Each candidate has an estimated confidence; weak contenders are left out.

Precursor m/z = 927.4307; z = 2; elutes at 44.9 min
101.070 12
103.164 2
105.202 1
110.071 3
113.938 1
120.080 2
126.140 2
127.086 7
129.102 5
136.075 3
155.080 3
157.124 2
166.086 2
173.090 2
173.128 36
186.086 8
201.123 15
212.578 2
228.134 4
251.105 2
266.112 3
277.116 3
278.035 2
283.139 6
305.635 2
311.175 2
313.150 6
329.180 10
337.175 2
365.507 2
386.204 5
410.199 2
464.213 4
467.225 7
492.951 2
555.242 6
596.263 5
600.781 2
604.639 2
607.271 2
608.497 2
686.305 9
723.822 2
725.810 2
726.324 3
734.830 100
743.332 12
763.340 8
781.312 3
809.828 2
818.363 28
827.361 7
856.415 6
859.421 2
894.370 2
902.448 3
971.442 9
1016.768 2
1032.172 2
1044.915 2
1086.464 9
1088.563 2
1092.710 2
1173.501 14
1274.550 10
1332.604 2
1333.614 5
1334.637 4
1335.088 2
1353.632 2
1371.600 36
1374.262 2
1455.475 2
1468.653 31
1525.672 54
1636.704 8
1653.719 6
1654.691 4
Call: TVQGPPTSDDIFEREY
P(correct): 99%
Molecular formula: C81H120N20O30; Monoisotopic mass: 1852.8479 Da; Protein: Ornithine aminotransferase, mitochondrial (OAT, P04181); Stretches of unproven order: T1-V2, R14-Y16
Peak assignments: {"immonium Q": 101.07, "immonium F": 120.08, "internal-GP-CO": 127.09, "immonium Y": 136.08, "internal-GP": 155.08, "a(2)": 173.13, "internal-QG": 186.09, "b(2)": 201.12, "internal-VQ": 228.13, "internal-FE": 277.12, "internal-QGP": 283.14, "b(3)": 329.18, "b(4)": 386.20, "y(3)": 467.23, "y(4)": 596.26, "y(11)(2+)": 686.31, "y(12)(2+)": 734.83, "y(5)": 743.33, "y(13)(2+)": 763.34, "y(14)-H2O(2+)": 818.36, "y(14)(2+)": 827.36, "y(6)": 856.42, "y(7)": 971.44, "y(8)": 1086.46, "y(9)": 1173.50, "y(10)": 1274.55, "y(11)": 1371.60, "y(12)": 1468.65, "y(13)": 1525.67, "y(14)-NH3": 1636.70, "y(14)": 1653.72}

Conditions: The biological source of the sample is Homo sapiens. For these spectra the fragmentation method was HCD.